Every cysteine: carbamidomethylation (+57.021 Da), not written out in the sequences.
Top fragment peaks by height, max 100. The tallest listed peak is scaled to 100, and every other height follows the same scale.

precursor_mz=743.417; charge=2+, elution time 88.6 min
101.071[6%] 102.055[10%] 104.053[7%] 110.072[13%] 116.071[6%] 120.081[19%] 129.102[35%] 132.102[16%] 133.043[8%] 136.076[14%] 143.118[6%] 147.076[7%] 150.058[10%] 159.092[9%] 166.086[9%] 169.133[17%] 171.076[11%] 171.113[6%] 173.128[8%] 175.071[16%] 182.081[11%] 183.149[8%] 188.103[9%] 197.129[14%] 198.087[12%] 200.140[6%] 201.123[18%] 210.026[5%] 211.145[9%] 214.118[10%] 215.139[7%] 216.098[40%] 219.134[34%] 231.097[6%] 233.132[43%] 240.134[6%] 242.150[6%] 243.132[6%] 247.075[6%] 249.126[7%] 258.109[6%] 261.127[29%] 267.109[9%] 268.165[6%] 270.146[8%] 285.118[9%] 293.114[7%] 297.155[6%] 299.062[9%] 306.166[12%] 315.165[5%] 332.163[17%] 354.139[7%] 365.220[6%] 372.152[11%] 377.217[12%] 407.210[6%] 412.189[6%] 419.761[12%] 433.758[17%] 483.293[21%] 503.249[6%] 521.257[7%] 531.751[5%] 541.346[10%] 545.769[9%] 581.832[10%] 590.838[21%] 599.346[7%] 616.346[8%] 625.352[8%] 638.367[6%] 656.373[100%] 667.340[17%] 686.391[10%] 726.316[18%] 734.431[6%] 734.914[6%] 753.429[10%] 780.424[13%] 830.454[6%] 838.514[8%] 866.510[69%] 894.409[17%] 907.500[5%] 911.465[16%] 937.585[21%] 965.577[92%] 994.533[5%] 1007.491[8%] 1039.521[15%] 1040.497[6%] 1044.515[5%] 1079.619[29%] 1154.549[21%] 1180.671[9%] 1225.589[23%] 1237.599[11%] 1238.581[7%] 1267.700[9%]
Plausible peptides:
1. AVRTLDPLVNTSSL | 99%
PTMs: none
Monoisotopic mass: 1484.8199 Da
Bond coverage: 10 of 13
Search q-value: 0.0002
Taxon: Homo sapiens
Neutral mass: 1484.819 Da
Peaks accounted for: 132.102 [y1], 143.118 [a2], 171.113 [b2], 201.123 [y2-H2O], 219.134 [y2], 297.155 [VNT-H2O internal], 306.166 [y3], 315.165 [VNT internal], 377.217 [b7++], 407.210 [y4], 433.758 [b8++], 483.293 [b9++], 503.249 [y5-H2O], 521.257 [y5], 541.346 [b5], 581.832 [b11-H2O++], 590.838 [b11++], 625.352 [b12-H2O++], 638.367 [b6-H2O], 656.373 [b6], 753.429 [b7], 830.454 [y8], 838.514 [a8], 866.510 [b8], 937.585 [a9], 965.577 [b9], 1079.619 [b10], 1180.671 [b11], 1267.700 [b12]

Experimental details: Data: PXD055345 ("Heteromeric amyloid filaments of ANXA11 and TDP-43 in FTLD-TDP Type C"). This sample is of Homo sapiens origin. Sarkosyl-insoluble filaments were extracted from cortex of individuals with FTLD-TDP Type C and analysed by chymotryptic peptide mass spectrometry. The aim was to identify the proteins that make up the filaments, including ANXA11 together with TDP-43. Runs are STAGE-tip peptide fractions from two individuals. Sample conditions: material: prefrontal cortex, sarkosyl-insoluble filament extract; clinical group: FTLD-TDP type C; extract: sarkosyl-insoluble, chymotrypsin digest; fraction: 3. The enzyme used for digestion was chymotrypsin. For these measurements the instrument was Q Exactive Plus and fragmentation was done by HCD.